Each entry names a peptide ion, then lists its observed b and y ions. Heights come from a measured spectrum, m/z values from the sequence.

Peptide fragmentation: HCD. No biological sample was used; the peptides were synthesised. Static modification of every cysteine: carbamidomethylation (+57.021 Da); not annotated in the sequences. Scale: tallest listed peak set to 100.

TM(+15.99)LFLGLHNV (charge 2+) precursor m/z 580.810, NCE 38
118.09 2 y1
232.13 12 y2
249.09 100 b2
362.17 29 b3
369.19 71 y3
465.25 1 b8^2
482.27 6 y4
509.24 3 b4
522.27 7 b9^2
539.29 22 y5
652.38 20 y6
799.45 18 y7
912.53 15 y8

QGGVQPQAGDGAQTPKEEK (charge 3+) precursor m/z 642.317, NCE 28
147.11 2 y1
186.09 3 b2
243.11 3 b3
276.16 6 y2
342.18 10 b4
470.24 5 b5
494.26 3 y9^2
580.28 7 y11^2
615.80 8 y12^2
679.83 1 y13^2
695.35 1 b7
728.36 100 y14^2
731.39 5 y6
792.39 7 y15^2
825.40 1 b17^2
859.45 3 y7
870.43 4 y17^2
898.94 4 y18^2
930.49 1 y8
987.51 4 y9
1159.56 5 y11
1230.60 5 y12

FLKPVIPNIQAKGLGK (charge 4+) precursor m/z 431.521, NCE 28
147.11 15 y1
159.11 4 y3^2
204.13 8 y2
261.16 10 b2
293.19 2 b5^2
317.22 3 y3
342.54 33 y10^3
374.24 9 y4
389.25 3 b3
407.76 5 y8^2
464.78 15 y9^2
488.31 5 y14^3
502.33 5 y5
513.31 100 y10^2
573.37 8 y6
585.38 60 b5
698.46 8 b6
701.43 12 y7
814.51 11 y8
928.56 8 y9

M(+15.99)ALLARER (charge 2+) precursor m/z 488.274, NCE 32
175.12 100 y1
219.08 37 b2
266.15 3 y4^2
304.16 20 y2
322.70 12 y5^2
332.16 43 b3
379.24 27 y6^2
414.76 33 y7^2
445.25 4 b4
460.26 8 y3
531.30 29 y4
644.38 32 y5
672.39 5 b6
757.47 18 y6
801.43 20 b7
828.51 7 y7

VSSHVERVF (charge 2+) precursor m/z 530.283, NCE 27
166.09 8 y1
187.11 10 b2
265.15 2 y2
274.14 1 b3
393.72 72 y6^2
398.21 29 b7^2
411.20 21 b4
421.26 9 y3
437.23 91 y7^2
447.74 34 b8^2
480.75 100 y8^2
510.27 15 b5
550.30 45 y4
639.31 4 b6
649.37 57 y5
786.43 15 y6
795.41 3 b7
873.46 22 y7
894.48 2 b8
960.49 12 y8

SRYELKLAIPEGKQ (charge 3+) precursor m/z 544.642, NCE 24
147.08 20 y1
244.14 1 b2
275.17 2 y2
279.65 15 y5^2
332.19 7 y3
336.19 3 y6^2
389.22 2 b6^2
428.25 2 y8^2
445.76 22 b7^2
461.24 1 y4
481.28 27 b8^2
492.30 2 y9^2
536.25 10 b4
537.82 61 b9^2
548.84 8 y10^2
558.29 100 y5
586.35 2 b10^2
649.33 21 b5
650.87 8 b11^2
671.37 11 y6
679.38 5 b12^2
742.41 12 y7
743.42 34 b13^2
777.43 14 b6
855.49 5 y8
890.51 3 b7
961.55 3 b8
1074.63 8 b9

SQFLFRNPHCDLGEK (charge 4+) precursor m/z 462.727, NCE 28
147.11 20 y1
216.10 33 b2
333.18 9 y3
361.16 2 y6^2
409.20 2 y10^3
429.69 2 y7^2
446.26 19 y4
458.22 8 y11^3
478.22 6 y8^2
495.91 17 y12^3
544.94 100 y13^3
561.29 6 y5
613.29 7 y10^2
686.82 29 y11^2
721.32 26 y6
743.37 13 y12^2
858.38 2 y7

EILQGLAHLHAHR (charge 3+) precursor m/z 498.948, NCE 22
175.12 3 y1
243.13 23 b2
312.18 1 y2
317.18 1 y5^2
356.22 4 b3
383.21 2 y3
385.71 4 y6^2
421.23 15 y7^2
477.77 8 y8^2
484.28 2 b4
506.28 95 y9^2
520.27 3 y4
570.31 52 y10^2
626.85 100 y11^2
633.36 5 y5
660.86 1 b12^2

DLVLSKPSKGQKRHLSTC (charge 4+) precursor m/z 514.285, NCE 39
179.05 92 y1
229.12 83 b2
280.10 29 y2
328.19 10 b3
367.13 6 y3
441.27 1 b4
466.91 2 y12^3
480.21 1 y4
509.61 3 y13^3
515.27 1 y8^2
538.62 3 y14^3
543.78 3 y9^2
576.32 9 y15^3
607.82 9 y10^2
609.34 4 y16^3
617.27 5 y5
651.34 11 y11^2
699.87 100 y12^2
763.91 10 y13^2
773.37 5 y6
807.43 28 y14^2
863.97 5 y15^2
901.47 4 y7
1029.53 2 y8
1086.55 11 y9
1214.64 2 y10
1301.67 3 y11
1398.73 5 y12

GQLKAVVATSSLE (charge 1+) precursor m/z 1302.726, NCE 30
186.09 43 b2
299.17 32 b3
427.27 20 b4
498.30 81 b5
597.37 100 b6
696.44 78 b7
767.48 49 b8
868.53 26 b9
955.56 12 b10
1004.56 10 y10
1042.59 14 b11
1155.67 13 b12

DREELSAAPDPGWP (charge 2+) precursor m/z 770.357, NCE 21
116.07 17 y1
302.15 3 y2
456.22 14 y4
571.25 1 y5
591.28 2 b11^2
619.79 5 b12^2
643.30 3 b5
668.30 15 y6
712.83 100 b13^2
739.34 6 y7
801.37 10 b7
872.41 27 b8
969.46 2 b9
1084.49 21 b10
1238.56 14 b12
1424.64 10 b13

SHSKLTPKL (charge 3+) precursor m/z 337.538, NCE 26
132.10 27 y1
179.13 6 y3^2
220.62 6 b4^2
225.10 100 b2
229.65 3 y4^2
260.20 32 y2
277.16 10 b5^2
312.13 21 b3
327.68 11 b6^2
350.24 4 y6^2
357.25 81 y3
376.21 6 b7^2
393.76 15 y7^2
440.26 18 b8^2
458.30 38 y4
462.29 11 y8^2
571.38 7 y5
654.36 12 b6